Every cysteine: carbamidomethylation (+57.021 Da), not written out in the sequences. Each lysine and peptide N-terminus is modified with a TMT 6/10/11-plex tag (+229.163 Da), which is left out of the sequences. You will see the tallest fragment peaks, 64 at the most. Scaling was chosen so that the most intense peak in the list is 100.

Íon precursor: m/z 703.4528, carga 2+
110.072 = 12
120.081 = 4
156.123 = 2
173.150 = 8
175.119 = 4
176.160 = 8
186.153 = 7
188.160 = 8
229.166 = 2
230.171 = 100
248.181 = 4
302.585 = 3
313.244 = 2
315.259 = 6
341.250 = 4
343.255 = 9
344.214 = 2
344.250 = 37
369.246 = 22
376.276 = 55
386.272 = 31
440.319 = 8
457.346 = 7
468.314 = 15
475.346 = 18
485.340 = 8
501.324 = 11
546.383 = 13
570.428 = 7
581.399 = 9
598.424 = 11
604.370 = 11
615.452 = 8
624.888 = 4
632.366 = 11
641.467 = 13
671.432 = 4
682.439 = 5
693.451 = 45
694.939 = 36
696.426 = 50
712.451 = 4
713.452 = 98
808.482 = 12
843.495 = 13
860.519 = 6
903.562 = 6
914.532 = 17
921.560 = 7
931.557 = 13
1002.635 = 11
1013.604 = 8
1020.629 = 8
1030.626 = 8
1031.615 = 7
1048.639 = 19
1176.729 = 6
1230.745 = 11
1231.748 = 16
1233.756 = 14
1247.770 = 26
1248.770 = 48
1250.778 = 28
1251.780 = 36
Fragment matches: y1 +K 376.276, y2 +V 475.346, y3 +A 546.383, y4 +F 693.451, y5 +D 808.482, y6 +I 921.560, y7 +V 1020.629, b1 +R 386.272, b2 +V 485.340, b3 +I 598.424, b4 +D 713.452, b5 +F 860.519, b6 +A 931.557, b7 +V 1030.626, b2-NH3 468.314, b3-NH3 581.399, b4-NH3 696.426, b5-NH3 843.495, b6-NH3 914.532, b7-NH3 1013.604, a2 457.346, a3 570.428, a6 903.562, a7 1002.635, precursor-NH3++ 694.939, imm. F 120.081, intact tag 230.171
Best hit: RVIDFAVK (firm)
Modifications: only the fixed ones
Precursor neutral mass: 1404.891 Da

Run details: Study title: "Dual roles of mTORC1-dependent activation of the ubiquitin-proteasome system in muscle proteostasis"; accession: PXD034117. The analysed material came from Mus musculus. Sample conditions: material: skeletal muscle. The proteins had been digested by trypsin. Which instrument? Q Exactive HF.